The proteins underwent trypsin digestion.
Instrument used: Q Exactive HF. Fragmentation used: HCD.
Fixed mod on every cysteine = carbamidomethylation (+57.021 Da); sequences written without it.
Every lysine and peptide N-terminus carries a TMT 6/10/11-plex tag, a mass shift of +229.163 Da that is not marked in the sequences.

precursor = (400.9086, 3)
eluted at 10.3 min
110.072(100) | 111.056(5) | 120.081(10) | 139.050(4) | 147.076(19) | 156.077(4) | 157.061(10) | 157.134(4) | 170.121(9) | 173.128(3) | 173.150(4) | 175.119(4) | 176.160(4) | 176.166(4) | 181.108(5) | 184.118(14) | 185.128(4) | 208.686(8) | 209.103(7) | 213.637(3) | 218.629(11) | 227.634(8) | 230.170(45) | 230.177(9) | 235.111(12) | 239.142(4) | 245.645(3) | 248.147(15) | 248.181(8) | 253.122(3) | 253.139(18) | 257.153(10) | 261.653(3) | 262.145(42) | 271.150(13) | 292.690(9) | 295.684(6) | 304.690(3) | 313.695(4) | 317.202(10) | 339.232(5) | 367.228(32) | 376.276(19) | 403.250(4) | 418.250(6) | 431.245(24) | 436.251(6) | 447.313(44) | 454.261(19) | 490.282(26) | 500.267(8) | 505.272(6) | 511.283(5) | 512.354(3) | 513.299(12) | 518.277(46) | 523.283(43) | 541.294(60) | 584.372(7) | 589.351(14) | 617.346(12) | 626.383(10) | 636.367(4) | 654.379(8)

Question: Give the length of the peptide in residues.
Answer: A total of 7 residues.

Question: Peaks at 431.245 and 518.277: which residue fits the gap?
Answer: Measured gap 87.032 versus residue mass 87.032: a match to serine (S).

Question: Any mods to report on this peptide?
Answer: No modification to report.

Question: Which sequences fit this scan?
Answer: SNSVHAK (prob. 0.98)

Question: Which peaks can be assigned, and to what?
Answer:
110.072  immonium H
230.170  tag ion
292.690  y3(2+)
317.202  b1
376.276  y1
403.250  a2
431.245  b2
447.313  y2
490.282  a3
500.267  b3-H2O
518.277  b3
584.372  y3
589.351  a4
617.346  b4

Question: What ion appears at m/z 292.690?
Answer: Peak m/z 292.690 -> y3(2+): the last 3 residues (HAK), charge 2+.

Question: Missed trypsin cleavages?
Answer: No missed cleavages.

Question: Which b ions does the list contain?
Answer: b1, b2, b3 and b4.